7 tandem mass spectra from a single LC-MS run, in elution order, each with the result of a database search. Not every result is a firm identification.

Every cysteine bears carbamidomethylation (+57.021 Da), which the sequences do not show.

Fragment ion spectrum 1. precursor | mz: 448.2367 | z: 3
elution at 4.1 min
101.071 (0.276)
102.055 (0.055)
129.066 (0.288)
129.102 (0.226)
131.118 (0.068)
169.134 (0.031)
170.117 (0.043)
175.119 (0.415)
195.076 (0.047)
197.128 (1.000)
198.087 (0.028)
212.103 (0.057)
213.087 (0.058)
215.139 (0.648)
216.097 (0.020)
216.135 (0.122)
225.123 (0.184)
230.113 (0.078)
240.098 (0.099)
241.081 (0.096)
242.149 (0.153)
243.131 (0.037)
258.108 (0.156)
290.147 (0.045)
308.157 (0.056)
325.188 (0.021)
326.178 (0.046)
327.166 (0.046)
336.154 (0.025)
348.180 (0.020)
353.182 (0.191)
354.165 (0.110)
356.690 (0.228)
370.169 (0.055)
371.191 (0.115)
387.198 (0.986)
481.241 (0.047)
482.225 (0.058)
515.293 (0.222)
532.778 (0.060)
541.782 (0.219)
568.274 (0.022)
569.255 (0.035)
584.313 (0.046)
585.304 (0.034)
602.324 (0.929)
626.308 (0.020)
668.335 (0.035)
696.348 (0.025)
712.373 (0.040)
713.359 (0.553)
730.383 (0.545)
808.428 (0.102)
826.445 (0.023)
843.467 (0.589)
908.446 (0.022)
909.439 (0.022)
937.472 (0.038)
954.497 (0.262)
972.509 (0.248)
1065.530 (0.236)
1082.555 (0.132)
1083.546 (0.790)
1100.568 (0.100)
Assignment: EIQELQSKPDR [0.99]
Modifications: none; Mass error: -0.4 ppm
Explained peaks: 175.12 (y1+); 290.15 (y2+); 387.20 (y3+); 515.29 (y4+); 602.32 (y5+); 730.38 (y6+); 843.47 (y7+); 972.51 (y8+); 1100.57 (y9+); 243.13 (b2+); 371.19 (b3+); 370.17 (y3-NH3+); 584.31 (y5-H2O+); 585.30 (y5-NH3+); 712.37 (y6-H2O+); 713.36 (y6-NH3+); 356.69 (y6-H2O++); 826.45 (y7-NH3+); 954.50 (y8-H2O+); 1082.56 (y9-H2O+); 1083.55 (y9-NH3+); 541.78 (y9-H2O++); 225.12 (b2-H2O+); 353.18 (b3-H2O+); 354.17 (b3-NH3+); 482.23 (b4-H2O+); 102.06 (a1+); 215.14 (a2+); 198.09 (int(QS-H2O)); 213.09 (int(PD)); 216.10 (int(QS)); 216.14 (int(SK)); 230.11 (int(QE-CO)); 240.10 (int(QE-H2O)); 242.15 (int(IQ)); 258.11 (int(QE)); 101.07 (imm Q)

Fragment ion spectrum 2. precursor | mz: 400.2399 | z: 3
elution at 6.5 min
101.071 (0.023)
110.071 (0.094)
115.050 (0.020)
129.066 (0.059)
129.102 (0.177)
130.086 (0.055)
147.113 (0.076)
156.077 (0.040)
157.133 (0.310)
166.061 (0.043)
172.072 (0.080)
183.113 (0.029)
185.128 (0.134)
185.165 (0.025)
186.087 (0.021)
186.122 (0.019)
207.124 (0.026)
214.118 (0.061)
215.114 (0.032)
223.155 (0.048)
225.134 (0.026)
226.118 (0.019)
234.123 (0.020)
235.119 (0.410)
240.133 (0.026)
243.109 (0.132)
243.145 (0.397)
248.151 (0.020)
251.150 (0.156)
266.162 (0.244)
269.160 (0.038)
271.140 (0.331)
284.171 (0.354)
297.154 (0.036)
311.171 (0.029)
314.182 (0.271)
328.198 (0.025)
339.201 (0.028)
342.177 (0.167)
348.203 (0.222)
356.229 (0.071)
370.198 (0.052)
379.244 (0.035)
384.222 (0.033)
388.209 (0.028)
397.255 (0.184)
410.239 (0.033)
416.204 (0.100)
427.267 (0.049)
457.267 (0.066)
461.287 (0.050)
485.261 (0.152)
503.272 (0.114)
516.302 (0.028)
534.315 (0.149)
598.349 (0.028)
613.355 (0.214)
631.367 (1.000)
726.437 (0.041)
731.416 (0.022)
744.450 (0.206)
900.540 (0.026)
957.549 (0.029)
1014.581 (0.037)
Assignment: LAGKELRFHK [0.75] / LAGKERLFHK [0.15]
Explained peaks, taking the likeliest candidate: 147.11 (y1+); 284.17 (y2+); 1014.58 (y8+); 185.13 (b2+); 129.10 (y1-H2O+); 130.09 (y1-NH3+); 266.16 (y2-H2O+); 157.13 (a2+); 110.07 (imm H)

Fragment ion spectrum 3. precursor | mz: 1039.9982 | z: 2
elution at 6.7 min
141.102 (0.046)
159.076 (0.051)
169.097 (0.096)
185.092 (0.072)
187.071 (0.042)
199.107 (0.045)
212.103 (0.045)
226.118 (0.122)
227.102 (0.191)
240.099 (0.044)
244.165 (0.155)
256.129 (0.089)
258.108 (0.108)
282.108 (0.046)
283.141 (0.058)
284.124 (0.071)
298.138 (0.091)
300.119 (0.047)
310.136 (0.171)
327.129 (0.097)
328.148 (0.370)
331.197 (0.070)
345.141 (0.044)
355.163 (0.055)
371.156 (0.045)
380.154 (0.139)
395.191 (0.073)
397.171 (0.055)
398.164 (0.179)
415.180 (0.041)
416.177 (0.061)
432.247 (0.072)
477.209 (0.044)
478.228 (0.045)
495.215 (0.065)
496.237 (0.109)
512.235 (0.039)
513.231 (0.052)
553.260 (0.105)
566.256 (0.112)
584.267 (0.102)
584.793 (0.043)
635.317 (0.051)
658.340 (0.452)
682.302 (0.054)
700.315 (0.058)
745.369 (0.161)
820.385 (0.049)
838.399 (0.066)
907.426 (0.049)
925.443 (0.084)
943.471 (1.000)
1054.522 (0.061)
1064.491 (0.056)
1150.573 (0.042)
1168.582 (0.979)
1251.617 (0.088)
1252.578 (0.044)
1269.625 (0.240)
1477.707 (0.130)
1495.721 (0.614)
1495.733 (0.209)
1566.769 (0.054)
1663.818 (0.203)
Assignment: EGAASPAPETPQPTSPETSPK [0.85] / EGASAPAPETPQPTSPETSPK [0.10]
Modifications: none; Mass error: +0.7 ppm
Explained peaks, taking the likeliest candidate: 244.17 (y2+); 331.20 (y3+); 432.25 (y4+); 658.34 (y6+); 745.37 (y7+); 943.47 (y9+); 1168.58 (y11+); 584.79 (y11++); 1269.63 (y12+); 635.32 (y12++); 1495.73 (y14+); 1566.77 (y15+); 1663.82 (y16+); 187.07 (b2+); 258.11 (b3+); 416.18 (b5+); 513.23 (b6+); 584.27 (b7+); 1150.57 (y11-H2O+); 1251.62 (y12-H2O+); 1477.71 (y14-H2O+); 240.10 (b3-H2O+); 398.16 (b5-H2O+); 495.22 (b6-H2O+); 566.26 (b7-H2O+); 159.08 (a2+); 141.10 (int(PA-CO)); 169.10 (int(PA)); 185.09 (int(SP)); 199.11 (int(TP)); 226.12 (int(PQ)); 227.10 (int(PE)); 256.13 (int(ASP)); 298.14 (int(APE)); 328.15 (int(PET)); 395.19 (int(PAPE)); 415.18 (int(TSPE)); 496.24 (int(PAPET)); 512.24 (int(PTSPE)); 553.26 (int(PETPQ))

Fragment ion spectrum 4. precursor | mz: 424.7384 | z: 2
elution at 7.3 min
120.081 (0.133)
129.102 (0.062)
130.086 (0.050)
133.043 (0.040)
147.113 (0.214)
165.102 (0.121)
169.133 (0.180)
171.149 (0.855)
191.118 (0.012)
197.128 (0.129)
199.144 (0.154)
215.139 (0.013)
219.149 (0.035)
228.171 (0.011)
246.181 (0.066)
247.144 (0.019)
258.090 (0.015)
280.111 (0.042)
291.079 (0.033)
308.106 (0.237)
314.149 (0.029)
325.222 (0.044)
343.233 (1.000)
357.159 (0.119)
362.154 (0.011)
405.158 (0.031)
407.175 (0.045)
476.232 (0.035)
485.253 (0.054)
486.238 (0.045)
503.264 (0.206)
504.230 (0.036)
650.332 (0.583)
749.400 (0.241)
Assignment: VVFCPVK [0.99]
Modifications: only the fixed ones; Mass error: -0.4 ppm
Explained peaks: 147.11 (y1+); 246.18 (y2+); 343.23 (y3+); 503.26 (y4+); 650.33 (y5+); 749.40 (y6+); 199.14 (b2+); 129.10 (y1-H2O+); 130.09 (y1-NH3+); 228.17 (y2-H2O+); 325.22 (y3-H2O+); 485.25 (y4-H2O+); 486.24 (y4-NH3+); 171.15 (a2+); 169.13 (int(PV-CO)); 197.13 (int(PV)); 219.15 (int(VF-CO)); 247.14 (int(VF)); 258.09 (int(CP)); 280.11 (int(FC-CO)); 308.11 (int(FC)); 357.16 (int(CPV)); 405.16 (int(FCP)); 407.18 (int(VFC)); 504.23 (int(VFCP)); 120.08 (imm F); 133.04 (imm C(cam))

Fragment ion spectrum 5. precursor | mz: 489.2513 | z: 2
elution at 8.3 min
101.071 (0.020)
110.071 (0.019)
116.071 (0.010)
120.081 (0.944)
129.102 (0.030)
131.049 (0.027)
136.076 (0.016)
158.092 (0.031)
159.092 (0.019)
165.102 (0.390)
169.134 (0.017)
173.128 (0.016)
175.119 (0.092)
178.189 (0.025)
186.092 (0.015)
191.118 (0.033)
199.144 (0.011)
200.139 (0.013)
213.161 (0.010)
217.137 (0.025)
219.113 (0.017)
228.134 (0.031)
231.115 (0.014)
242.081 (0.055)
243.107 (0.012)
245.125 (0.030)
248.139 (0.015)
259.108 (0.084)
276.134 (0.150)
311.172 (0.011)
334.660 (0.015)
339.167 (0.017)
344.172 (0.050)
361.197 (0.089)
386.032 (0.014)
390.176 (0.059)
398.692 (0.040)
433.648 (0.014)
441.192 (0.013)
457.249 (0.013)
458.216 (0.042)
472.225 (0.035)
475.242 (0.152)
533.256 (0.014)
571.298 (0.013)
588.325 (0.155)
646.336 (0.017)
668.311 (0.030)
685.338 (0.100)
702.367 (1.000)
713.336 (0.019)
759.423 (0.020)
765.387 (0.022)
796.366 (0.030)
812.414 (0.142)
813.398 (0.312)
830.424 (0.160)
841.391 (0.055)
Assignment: FQNLNWR [0.99]
Modifications: none; Mass error: +0.2 ppm
Explained peaks: 175.12 (y1+); 361.20 (y2+); 475.24 (y3+); 588.33 (y4+); 702.37 (y5+); 830.42 (y6+); 276.13 (b2+); 390.18 (b3+); 158.09 (y1-NH3+); 344.17 (y2-NH3+); 458.22 (y3-NH3+); 571.30 (y4-NH3+); 685.34 (y5-NH3+); 813.40 (y6-NH3+); 259.11 (b2-NH3+); 248.14 (a2+); 200.14 (int(NL-CO)); 228.13 (int(NL)); 243.11 (int(QN)); 101.07 (imm Q); 120.08 (imm F); 159.09 (imm W)

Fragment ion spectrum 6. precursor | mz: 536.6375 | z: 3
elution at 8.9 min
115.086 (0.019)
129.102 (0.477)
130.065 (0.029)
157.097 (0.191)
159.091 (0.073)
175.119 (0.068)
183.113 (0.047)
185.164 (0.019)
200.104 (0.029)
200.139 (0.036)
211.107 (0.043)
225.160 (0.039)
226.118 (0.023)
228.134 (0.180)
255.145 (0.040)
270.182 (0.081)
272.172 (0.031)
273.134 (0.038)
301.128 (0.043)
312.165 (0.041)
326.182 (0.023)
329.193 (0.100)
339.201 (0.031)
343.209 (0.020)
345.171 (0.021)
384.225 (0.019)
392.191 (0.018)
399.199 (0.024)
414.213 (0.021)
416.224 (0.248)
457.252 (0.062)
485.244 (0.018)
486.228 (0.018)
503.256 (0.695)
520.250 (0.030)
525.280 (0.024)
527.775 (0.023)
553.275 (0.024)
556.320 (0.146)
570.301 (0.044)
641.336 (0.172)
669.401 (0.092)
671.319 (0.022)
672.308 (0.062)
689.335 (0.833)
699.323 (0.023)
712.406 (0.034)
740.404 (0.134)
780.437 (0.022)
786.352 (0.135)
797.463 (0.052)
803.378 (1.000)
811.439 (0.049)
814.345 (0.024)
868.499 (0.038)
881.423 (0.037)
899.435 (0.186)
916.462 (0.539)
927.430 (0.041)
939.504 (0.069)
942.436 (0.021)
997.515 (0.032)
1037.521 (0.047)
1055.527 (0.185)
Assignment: QRVDAAVAQIVNPAR [0.95]
Modifications: none; Mass error: +0.2 ppm
Explained peaks: 175.12 (y1+); 343.21 (y3+); 457.25 (y4+); 556.32 (y5+); 669.40 (y6+); 797.46 (y7+); 868.50 (y8+); 570.30 (b5+); 641.34 (b6+); 740.40 (b7+); 811.44 (b8+); 939.50 (b9+); 326.18 (y3-NH3+); 780.44 (y7-NH3+); 553.28 (b5-NH3+); 312.17 (b6-H2O++); 712.41 (a7+)

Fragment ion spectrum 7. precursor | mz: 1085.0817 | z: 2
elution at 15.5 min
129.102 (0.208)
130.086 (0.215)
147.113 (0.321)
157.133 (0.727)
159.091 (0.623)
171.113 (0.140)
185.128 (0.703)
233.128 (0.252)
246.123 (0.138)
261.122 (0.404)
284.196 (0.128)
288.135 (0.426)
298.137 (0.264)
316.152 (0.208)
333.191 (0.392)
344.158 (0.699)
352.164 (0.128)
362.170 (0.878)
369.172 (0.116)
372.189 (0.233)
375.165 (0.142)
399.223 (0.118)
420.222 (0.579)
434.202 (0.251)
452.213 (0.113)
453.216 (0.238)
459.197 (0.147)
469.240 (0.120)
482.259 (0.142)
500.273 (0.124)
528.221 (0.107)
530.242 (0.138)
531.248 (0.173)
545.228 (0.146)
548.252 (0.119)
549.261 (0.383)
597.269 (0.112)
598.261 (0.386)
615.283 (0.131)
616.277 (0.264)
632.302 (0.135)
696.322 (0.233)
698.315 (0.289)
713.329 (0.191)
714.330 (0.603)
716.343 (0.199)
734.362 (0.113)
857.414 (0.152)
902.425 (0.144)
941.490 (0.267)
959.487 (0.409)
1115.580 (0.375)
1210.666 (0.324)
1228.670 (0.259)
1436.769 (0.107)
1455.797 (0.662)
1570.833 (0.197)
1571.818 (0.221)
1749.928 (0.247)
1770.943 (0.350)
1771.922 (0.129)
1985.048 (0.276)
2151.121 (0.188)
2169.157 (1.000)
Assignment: AIVDTVDNLLRPEALESWK [0.99]
Modifications: none; Mass error: +0.5 ppm
Explained peaks: 147.11 (y1+); 333.19 (y2+); 420.22 (y3+); 549.26 (y4+); 959.49 (y8+); 1115.58 (y9+); 1228.67 (y10+); 1455.80 (y12+); 1570.83 (y13+); 1770.94 (y15+); 1985.05 (y17+); 185.13 (b2+); 284.20 (b3+); 399.22 (b4+); 500.27 (b5+); 941.49 (b9+); 1210.67 (b11+); 1436.77 (b13+); 1749.93 (b16+); 129.10 (y1-H2O+); 130.09 (y1-NH3+); 531.25 (y4-H2O+); 482.26 (b5-H2O+); 157.13 (a2+); 2169.16 (prec+); 298.14 (int(PEA)); 316.15 (int(VDT)); 159.09 (imm W)

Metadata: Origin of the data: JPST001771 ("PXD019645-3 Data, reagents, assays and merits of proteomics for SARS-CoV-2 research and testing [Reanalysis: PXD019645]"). Cell lysates digested, peptides fractionated into many fractions (possibly stable isotope labelled), analysed by LC-MS/MS on an Orbitrap Fusion Lumos; reanalysed with MaxQuant. Enzyme used for proteolysis: trypsin. The instrument used was Orbitrap Fusion Lumos.